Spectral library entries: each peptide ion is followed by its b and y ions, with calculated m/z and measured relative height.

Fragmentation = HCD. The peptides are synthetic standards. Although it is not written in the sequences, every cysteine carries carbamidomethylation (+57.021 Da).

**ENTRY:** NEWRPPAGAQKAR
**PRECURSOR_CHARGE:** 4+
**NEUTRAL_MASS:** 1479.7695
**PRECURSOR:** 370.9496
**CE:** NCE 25
peak_mz Height assignment
351.206 1000 y7(2+)
413.235 890 y11(3+)
399.733 460 y8(2+)
448.259 320 y9(2+)
315.688 280 y6(2+)
374.251 200 y3
175.119 170 y1
502.310 170 y4
246.156 150 y2
630.368 120 y6
299.175 110 y9(3+)
456.249 110 y12(3+)
701.405 90 y7
244.093 80 b2
526.310 80 y10(2+)
287.177 60 y5(2+)
573.347 40 y5
266.824 30 y8(3+)
490.241 30 b9(2+)
619.349 30 y11(2+)
798.458 30 y8
293.640 20 b4(2+)
436.227 20 b12(3+)
187.629 10 y3(2+)
251.658 10 y4(2+)
$$$$

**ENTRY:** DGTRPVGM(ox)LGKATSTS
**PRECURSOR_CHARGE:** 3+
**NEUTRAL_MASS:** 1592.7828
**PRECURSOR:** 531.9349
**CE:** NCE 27
peak_mz Height assignment
106.050 1000 y1
651.331 609 y7
415.695 522 b8(2+)
683.347 391 b7
830.383 391 b8
626.326 304 b6
694.354 304 b14(2+)
744.877 304 b15(2+)
207.098 261 y2
764.415 261 y8
430.204 217 b4
650.838 217 b13(2+)
711.375 174 y14(2+)
500.748 130 b10(2+)
943.467 130 b9
472.237 87 b9(2+)
594.309 87 y6
600.314 87 b12(2+)
1000.488 87 b10
173.056 43 b2
456.229 43 y9(2+)
660.851 43 y13(2+)
$$$$

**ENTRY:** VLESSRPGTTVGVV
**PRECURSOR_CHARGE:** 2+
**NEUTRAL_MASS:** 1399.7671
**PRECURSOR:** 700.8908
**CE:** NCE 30
peak_mz Height assignment
1184.627 1000 b12
213.160 720 b2
1188.622 530 y12
672.367 500 b6
592.817 470 b12(2+)
1127.605 290 b11
1028.537 250 b10
1059.579 250 y11
729.414 190 y8
217.155 160 y2
514.772 150 b10(2+)
342.202 120 b3
642.351 110 b13(2+)
927.489 110 b9
118.086 100 y1
274.176 100 y3
885.515 90 y9
1283.695 80 b13
1301.706 50 y13
564.306 40 b11(2+)
429.234 30 b4
826.442 30 b8
$$$$